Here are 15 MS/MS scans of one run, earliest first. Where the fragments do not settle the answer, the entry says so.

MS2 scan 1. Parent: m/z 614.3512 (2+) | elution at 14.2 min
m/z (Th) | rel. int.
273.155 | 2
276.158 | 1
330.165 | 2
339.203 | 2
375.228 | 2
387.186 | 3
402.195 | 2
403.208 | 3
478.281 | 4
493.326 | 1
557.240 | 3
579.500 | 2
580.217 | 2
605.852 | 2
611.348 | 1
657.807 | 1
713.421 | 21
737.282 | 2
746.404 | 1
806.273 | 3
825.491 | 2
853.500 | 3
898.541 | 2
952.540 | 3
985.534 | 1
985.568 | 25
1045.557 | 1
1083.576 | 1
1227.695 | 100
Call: LESGKPAAVVEK
Posterior probability: 99%
Ion assignments:
- y2 +EK, 276.158
- y3 +V, 375.228
- y7, 713.421
- y9 +GK, 898.541
- y10 +S, 985.568
- b3 +LES, 330.165
- b4 +G, 387.186
- b10, 952.540
- prec, 1227.695
- internal SGK, 273.155
- internal PAAV, 339.203

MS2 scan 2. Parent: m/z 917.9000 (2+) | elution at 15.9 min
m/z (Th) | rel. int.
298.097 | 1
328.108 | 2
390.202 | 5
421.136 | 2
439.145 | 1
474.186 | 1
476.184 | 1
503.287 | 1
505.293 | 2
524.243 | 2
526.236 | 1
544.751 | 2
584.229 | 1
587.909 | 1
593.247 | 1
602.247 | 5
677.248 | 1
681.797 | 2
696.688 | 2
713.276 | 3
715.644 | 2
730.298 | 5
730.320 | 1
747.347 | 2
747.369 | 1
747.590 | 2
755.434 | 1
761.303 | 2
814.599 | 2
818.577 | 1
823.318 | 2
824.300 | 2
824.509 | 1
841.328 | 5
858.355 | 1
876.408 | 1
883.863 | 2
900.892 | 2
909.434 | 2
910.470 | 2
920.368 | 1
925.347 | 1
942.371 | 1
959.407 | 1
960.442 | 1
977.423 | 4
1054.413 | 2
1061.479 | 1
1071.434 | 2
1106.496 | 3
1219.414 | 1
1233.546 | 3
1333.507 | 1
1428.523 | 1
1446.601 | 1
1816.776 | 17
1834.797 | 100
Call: QSEEQQQTEDELQDK
Posterior probability: 99%
Ion assignments:
- y3 +QDK, 390.202
- y4 +L, 503.287
- y6 +DE, 747.347
- y7 +E, 876.408
- y10 +QQT, 1233.546
- b4, 474.186
- b5 +Q, 602.247
- b6 +Q, 730.298
- b7 +Q, 858.355
- b8 +T, 959.407
- y6-NH3, 730.320
- y9-NH3^2+, 544.751
- b3-NH3, 328.108
- b5-H2O, 584.229
- b6-NH3, 713.276
- b7-NH3, 841.328
- b8-NH3, 942.371
- b9-NH3, 1071.434
- prec, 1834.797

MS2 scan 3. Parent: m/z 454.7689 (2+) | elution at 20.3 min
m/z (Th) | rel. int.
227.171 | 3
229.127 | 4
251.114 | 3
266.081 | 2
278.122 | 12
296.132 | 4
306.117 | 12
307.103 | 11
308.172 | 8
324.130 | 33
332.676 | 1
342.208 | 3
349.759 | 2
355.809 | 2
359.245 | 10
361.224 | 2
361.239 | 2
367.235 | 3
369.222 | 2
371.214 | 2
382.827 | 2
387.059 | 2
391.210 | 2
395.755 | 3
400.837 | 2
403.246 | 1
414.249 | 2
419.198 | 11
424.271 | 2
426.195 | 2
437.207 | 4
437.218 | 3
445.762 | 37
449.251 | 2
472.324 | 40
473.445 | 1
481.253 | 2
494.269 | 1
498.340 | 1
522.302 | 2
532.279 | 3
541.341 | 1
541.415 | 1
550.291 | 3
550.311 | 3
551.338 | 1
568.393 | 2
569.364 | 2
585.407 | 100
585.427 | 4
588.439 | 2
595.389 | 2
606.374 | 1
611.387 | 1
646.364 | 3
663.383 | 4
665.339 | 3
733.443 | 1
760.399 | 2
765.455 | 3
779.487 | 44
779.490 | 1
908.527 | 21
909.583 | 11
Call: EH(cam)ILLAR
Posterior probability: 75%
Ion assignments:
- y3 +LAR, 359.245
- y4 +L, 472.324
- y5 +I, 585.407
- y6 +H(cam), 779.490
- b2 +EH(cam), 324.130
- b3 +I, 437.218
- b4 +L, 550.291
- b5 +L, 663.383
- y2-NH3, 229.127
- y3-NH3, 342.208
- b2-H2O, 306.117
- b3-H2O, 419.198
- b4-H2O, 532.279
- a2, 296.132
- a4, 522.302
- prec-H2O^2+, 445.762
- prec, 908.527
- internal H(cam)I, 308.172

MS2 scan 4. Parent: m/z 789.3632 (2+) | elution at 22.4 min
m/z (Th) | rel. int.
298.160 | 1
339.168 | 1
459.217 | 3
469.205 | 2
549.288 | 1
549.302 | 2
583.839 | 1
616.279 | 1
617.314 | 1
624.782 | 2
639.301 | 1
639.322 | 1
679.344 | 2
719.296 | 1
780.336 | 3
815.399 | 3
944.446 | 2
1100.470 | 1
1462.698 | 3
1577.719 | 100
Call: N(deam)GQSVFEHEATTTR
Posterior probability: 90%
Ion assignments:
- y5, 549.302
- y7 +HE, 815.399
- y8 +E, 944.446
- y13, 1462.698
- b10, 1100.470
- b5-H2O, 469.205
- b6-H2O, 616.279
- prec, 1577.719

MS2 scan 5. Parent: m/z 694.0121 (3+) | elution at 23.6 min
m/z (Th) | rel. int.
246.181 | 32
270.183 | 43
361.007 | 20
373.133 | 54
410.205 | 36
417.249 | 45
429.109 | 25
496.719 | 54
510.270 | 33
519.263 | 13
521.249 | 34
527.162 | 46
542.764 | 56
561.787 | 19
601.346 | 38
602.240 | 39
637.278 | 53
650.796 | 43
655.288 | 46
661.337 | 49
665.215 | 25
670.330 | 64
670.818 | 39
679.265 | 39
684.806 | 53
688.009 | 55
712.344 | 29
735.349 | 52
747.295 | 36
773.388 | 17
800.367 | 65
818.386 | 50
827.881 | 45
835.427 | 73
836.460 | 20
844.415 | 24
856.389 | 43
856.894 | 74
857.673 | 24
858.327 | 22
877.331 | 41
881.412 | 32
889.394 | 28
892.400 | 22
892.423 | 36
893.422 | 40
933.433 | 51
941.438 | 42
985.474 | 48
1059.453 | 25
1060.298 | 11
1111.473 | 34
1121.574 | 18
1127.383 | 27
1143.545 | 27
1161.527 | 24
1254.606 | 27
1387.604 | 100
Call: VVVAGGQESMSQ(deam)APHAQNLR
Posterior probability: 45%
Other possibilities: VVVAGGQ(deam)ESMSQAPHAQNLR [25%]; VVVAGGQESMSQAPHAQN(deam)LR [5%]
The fragments leave the site open.
Ion assignments (first sequence):
- y5, 601.346
- y10^2+, 561.787
- y12^2+ +SM, 670.818
- y13^2+ +E, 735.349
- y15^2+ +GQ, 827.881
- y16^2+ +G, 856.389
- y18^2+ +VA, 941.438
- prec-H2O^3+, 688.009
- y16^2+ 13C, 856.894

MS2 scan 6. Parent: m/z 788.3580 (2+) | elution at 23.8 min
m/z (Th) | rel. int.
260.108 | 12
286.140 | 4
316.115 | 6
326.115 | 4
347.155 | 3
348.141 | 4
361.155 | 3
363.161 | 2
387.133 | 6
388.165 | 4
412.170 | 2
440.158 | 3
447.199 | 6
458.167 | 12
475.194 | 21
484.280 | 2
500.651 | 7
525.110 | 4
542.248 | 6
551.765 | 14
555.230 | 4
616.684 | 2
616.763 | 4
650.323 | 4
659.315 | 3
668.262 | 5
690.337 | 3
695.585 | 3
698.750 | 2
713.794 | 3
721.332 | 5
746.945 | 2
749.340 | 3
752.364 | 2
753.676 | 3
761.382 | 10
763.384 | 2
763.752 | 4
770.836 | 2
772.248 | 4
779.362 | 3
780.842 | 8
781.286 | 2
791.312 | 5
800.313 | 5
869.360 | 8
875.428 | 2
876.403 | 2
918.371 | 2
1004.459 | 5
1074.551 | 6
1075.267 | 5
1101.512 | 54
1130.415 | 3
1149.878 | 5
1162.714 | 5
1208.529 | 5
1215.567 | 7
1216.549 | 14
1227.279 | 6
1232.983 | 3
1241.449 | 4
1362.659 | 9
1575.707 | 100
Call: MGATNPENADEGTIR
Posterior probability: 99%
Ion assignments:
- y6, 690.337
- y7 +A, 761.382
- y8 +N, 875.428
- y9 +E, 1004.459
- y10 +P, 1101.512
- y11 +N, 1215.567
- b3 +MGA, 260.108
- b4 +T, 361.155
- b5 +N, 475.194
- y10-H2O^2+, 542.248
- b5-NH3, 458.167
- b6-NH3, 555.230
- b9-NH3, 869.360
- a5, 447.199
- prec-H2O^2+, 779.362
- prec, 1575.707
- internal ADE, 316.115

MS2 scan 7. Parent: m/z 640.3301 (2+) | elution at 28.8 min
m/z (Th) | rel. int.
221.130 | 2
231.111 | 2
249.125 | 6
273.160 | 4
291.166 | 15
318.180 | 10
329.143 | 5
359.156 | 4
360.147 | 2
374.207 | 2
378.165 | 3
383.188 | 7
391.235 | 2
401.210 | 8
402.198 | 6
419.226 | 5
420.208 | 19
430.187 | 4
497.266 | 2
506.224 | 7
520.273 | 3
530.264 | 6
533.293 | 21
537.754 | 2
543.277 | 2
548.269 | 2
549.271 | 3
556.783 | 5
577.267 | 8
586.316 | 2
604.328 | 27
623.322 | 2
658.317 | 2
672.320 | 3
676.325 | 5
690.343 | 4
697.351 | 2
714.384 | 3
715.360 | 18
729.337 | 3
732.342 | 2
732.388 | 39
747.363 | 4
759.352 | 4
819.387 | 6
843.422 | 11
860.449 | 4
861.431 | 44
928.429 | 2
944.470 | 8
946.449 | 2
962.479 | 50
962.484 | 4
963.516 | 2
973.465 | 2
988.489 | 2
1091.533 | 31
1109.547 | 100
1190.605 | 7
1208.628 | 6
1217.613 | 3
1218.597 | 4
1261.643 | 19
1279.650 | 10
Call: AVFTEQALESGK
Posterior probability: 99%
Ion assignments:
- y3 +SGK, 291.166
- y4 +E, 420.208
- y5 +L, 533.293
- y6 +A, 604.328
- y7 +Q, 732.388
- y8 +E, 861.431
- y9 +T, 962.479
- y10 +F, 1109.547
- y11 +V, 1208.628
- b3 +AVF, 318.180
- b4 +T, 419.226
- b5 +E, 548.269
- b6 +Q, 676.325
- b7 +A, 747.363
- b8 +L, 860.449
- y3-H2O, 273.160
- y4-H2O, 402.198
- y6-H2O, 586.316
- y7-H2O, 714.384
- y7-NH3, 715.360
- y9-H2O, 944.470
- y10-H2O, 1091.533
- y11-H2O, 1190.605
- b5-H2O, 530.264
- b6-H2O, 658.317
- b8-NH3, 843.422
- a4, 391.235
- a5, 520.273
- prec, 1279.650
- internal EQA, 329.143
- internal TEQ, 359.156
- internal FTE, 378.165
- internal FTEQ, 506.224

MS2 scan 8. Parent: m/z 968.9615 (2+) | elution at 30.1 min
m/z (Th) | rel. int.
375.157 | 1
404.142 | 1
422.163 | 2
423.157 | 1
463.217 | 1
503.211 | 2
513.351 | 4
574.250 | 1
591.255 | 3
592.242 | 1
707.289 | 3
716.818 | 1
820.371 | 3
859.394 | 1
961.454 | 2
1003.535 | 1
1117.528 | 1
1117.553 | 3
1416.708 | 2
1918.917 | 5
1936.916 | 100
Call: EYEVADIDSETGDPIKR
Posterior probability: 90%
Ion assignments:
- y4, 513.351
- y10, 1117.553
- y13 +ADI, 1416.708
- b3 +EYE, 422.163
- b6 +VAD, 707.289
- b7 +I, 820.371
- b3-H2O, 404.142
- b4-H2O, 503.211
- b5-H2O, 574.250
- prec, 1936.916

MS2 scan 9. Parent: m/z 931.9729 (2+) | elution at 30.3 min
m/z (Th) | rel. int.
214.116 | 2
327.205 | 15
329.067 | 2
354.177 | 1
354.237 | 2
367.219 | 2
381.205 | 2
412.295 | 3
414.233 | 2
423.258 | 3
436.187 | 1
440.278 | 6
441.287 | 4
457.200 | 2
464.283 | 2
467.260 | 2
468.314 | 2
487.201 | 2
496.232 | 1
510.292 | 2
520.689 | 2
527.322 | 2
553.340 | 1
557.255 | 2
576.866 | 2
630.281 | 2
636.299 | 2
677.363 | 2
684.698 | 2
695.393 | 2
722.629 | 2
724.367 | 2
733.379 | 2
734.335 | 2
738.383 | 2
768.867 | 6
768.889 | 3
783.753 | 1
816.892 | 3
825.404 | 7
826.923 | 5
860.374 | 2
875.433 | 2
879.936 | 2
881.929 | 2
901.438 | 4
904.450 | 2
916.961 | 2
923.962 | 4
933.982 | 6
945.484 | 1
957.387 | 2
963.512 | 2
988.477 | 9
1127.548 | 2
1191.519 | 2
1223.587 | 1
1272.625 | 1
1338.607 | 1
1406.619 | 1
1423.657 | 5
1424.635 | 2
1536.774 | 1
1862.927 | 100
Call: NVLLSANYSYGK(cam)DAYK
Posterior probability: 70%
Ion assignments:
- y4, 496.232
- y6 +GK(cam), 738.383
- y7 +Y, 901.438
- y8 +S, 988.477
- y12, 1423.657
- y13^2+ +L, 768.867
- y14^2+ +L, 825.404
- b2 +NV, 214.116
- b3 +L, 327.205
- b4 +L, 440.278
- b5 +S, 527.322
- y12-NH3, 1406.619
- y14-NH3^2+, 816.892
- b4-NH3, 423.258
- b5-NH3, 510.292
- b9-NH3, 945.484
- prec, 1862.927

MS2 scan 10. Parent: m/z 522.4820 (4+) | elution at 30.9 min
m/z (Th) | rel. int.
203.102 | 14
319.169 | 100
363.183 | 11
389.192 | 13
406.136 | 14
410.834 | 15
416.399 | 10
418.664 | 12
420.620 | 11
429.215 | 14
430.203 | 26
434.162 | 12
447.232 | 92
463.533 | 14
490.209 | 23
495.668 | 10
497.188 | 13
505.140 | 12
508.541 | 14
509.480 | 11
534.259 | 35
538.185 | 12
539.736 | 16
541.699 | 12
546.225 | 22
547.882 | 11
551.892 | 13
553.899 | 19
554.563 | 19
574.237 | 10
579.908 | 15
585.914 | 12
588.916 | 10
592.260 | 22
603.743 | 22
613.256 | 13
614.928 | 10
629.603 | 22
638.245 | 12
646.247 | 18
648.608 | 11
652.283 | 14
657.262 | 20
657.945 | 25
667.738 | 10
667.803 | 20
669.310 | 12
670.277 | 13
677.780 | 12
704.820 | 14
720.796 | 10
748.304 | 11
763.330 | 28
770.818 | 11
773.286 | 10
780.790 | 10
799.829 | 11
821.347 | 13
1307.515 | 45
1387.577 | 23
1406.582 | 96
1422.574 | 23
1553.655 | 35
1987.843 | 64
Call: VTNIGGDGLNPNTDFSQGSR and a calcium ion in place of two protons (+37.947 Da), position not fixed by the fragments
Posterior probability: 40%
Ion assignments:
- y3 +GSR, 319.169
- y4 +Q, 447.232
- y5 +S, 534.259
- y19, 1987.843
- b14, 1406.582
- b15 +F, 1553.655
- y4-H2O, 429.215
- y4-NH3, 430.203

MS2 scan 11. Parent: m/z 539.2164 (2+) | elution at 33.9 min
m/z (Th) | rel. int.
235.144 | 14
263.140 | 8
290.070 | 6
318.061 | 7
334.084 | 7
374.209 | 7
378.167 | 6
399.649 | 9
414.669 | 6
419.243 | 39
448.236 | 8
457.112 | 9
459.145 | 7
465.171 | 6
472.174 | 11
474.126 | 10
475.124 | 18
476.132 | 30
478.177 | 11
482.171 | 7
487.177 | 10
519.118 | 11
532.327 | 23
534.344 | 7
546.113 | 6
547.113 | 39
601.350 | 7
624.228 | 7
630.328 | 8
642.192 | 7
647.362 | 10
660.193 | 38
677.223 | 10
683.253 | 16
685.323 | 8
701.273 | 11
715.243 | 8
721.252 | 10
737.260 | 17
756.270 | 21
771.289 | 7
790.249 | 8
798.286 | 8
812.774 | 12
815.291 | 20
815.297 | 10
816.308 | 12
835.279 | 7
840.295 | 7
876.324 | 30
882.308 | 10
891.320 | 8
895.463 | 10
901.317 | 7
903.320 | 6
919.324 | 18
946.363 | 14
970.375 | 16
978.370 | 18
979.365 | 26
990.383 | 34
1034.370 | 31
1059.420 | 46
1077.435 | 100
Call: VYDDLMLR with an iron(III) ion in place of three protons (+52.911 Da) (unlocalised)
Posterior probability: 90%
Ion assignments:
- y3 +MLR, 419.243
- y4 +L, 532.327
- y5 +D, 647.362
- y6 +D(fe), 815.291
- y7 +Y, 978.370
- b2 +VY, 263.140
- b4 +D(fe)D, 546.113
- b6 +LM, 790.249
- b7 +L, 903.320
- y5-NH3, 630.328
- y6-NH3, 798.286
- a2, 235.144
- prec, 1077.435

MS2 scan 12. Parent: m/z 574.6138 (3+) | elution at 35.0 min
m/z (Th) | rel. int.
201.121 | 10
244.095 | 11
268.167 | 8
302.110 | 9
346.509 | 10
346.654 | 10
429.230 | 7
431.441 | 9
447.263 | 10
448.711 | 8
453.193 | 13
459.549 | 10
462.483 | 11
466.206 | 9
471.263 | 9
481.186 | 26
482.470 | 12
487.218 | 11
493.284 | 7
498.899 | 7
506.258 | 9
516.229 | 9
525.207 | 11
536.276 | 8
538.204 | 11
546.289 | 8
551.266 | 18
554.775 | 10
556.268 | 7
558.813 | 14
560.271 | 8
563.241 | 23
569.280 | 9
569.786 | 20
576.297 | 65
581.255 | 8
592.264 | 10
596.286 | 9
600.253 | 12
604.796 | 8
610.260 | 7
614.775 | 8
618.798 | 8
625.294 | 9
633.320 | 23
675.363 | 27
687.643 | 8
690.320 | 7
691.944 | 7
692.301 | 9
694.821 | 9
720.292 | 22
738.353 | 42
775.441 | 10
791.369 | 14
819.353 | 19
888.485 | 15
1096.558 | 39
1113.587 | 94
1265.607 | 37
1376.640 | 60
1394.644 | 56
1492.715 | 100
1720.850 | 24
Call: DLVEGAPQNVVENVSK, carrying an aluminium ion in place of three protons (+23.958 Da) at an undetermined site
Posterior probability: 90%
Ion assignments:
- y5, 576.297
- y6 +V, 675.363
- y8 +NV, 888.485
- y10 +PQ, 1113.587
- y13 +E(al)GA, 1394.644
- b4, 481.186
- b5 +G, 538.204
- y10-NH3, 1096.558
- y13-H2O, 1376.640
- y14-H2O^2+, 738.353
- a2, 201.121
- a4, 453.193

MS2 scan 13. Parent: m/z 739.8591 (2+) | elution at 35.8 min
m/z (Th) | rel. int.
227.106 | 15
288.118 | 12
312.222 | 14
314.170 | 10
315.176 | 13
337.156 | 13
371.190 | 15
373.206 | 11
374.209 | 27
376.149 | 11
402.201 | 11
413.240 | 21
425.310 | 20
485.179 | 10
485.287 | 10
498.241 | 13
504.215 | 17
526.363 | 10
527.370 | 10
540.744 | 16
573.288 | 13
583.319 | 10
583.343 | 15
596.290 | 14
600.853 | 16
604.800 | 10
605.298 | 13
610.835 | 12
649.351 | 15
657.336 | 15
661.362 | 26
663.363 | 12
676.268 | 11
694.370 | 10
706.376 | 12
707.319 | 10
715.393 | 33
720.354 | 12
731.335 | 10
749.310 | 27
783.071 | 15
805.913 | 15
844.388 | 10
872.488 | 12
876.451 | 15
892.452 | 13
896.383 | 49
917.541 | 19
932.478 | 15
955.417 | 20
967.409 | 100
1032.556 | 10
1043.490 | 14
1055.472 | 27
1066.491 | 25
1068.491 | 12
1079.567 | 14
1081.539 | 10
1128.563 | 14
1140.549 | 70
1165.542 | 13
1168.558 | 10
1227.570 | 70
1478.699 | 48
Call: AIEVVAFGDEEGSR
Posterior probability: 90%
Ion assignments:
- y7, 749.310
- y8 +F, 896.383
- y9 +A, 967.409
- y10 +V, 1066.491
- y11 +V, 1165.542
- b3 +AIE, 314.170
- b4 +V, 413.240
- b6 +VA, 583.343
- prec-NH3^2+, 731.335

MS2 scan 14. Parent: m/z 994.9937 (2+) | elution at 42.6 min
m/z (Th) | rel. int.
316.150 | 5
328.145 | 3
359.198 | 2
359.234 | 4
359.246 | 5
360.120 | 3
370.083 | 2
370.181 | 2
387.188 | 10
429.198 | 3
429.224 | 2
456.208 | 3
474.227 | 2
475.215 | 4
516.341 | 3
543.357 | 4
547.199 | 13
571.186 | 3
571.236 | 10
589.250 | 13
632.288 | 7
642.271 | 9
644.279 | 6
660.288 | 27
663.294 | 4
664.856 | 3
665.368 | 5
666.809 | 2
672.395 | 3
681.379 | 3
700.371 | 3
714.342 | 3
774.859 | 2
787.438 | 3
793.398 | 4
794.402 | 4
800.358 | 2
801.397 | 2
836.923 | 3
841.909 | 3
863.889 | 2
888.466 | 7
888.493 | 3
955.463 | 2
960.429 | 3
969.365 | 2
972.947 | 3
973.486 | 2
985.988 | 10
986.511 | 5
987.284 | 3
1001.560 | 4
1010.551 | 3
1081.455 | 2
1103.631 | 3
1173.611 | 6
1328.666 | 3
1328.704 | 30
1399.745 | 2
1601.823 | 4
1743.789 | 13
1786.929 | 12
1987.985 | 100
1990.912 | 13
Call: SDIASDAPETLTDEAILAR at M+1
Posterior probability: 50%
Other possibilities: SDLASDAPETLTDEAILAR at M+1 [50%]
These differ only by I and L, which have the same mass.
Ion assignments (first sequence):
- y3 +LAR, 359.234
- y5 +AI, 543.357
- y6 +E, 672.395
- y7 +D, 787.438
- y8 +T, 888.466
- y9 +L, 1001.560
- y12 +PET, 1328.704
- y12^2+, 664.856
- y13 +A, 1399.745
- y13^2+, 700.371
- y15 +SD, 1601.823
- y15^2+, 801.397
- y16^2+ +A, 836.923
- b3 +SDI, 316.150
- b4 +A, 387.188
- b5 +S, 474.227
- b6 +D, 589.250
- b7 +A, 660.288
- b5-H2O, 456.208
- b6-H2O, 571.236
- b7-H2O, 642.271
- a7, 632.288
- prec-NH3^2+, 985.988
- prec, 1987.985
- internal DEAI, 429.198

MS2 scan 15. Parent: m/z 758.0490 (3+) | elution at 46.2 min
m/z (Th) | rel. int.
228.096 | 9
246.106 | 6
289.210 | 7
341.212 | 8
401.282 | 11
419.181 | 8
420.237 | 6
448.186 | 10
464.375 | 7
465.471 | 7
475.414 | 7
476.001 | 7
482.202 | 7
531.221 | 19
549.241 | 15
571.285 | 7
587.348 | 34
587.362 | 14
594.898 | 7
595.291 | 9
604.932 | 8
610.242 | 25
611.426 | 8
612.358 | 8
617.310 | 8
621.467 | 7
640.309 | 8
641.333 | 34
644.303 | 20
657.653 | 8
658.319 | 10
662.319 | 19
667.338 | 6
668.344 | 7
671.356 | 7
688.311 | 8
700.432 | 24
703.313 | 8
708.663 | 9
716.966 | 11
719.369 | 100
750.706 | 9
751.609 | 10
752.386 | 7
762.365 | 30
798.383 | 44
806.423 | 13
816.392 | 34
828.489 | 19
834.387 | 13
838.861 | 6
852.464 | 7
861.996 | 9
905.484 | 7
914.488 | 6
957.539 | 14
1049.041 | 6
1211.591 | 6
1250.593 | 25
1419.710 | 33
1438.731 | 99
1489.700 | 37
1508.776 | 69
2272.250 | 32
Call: SASAMTLTAPGPNDEQLGEILR at M+1
Posterior probability: 99%
Ion assignments:
- y3 +ILR, 401.282
- y5 +GE, 587.348
- y6 +L, 700.432
- y7 +Q, 828.489
- y8 +E, 957.539
- y13^2+, 719.369
- y14 +A, 1508.776
- b3 +SAS, 246.106
- b5 +AM, 448.186
- b6 +T, 549.241
- b7 +L, 662.319
- b9 +TA, 834.387
- y13-H2O, 1419.710
- b3-H2O, 228.096
- b6-H2O, 531.221
- b7-H2O, 644.303
- b9-H2O, 816.392
- internal PGPNDE, 610.242

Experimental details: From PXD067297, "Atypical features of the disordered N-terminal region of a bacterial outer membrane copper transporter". The analysed material came from Caulobacter vibrioides NA1000. The sample: strain: NA1000; medium: PYE. The proteins underwent trypsin digestion. Mass spectrometer: timsTOF Pro.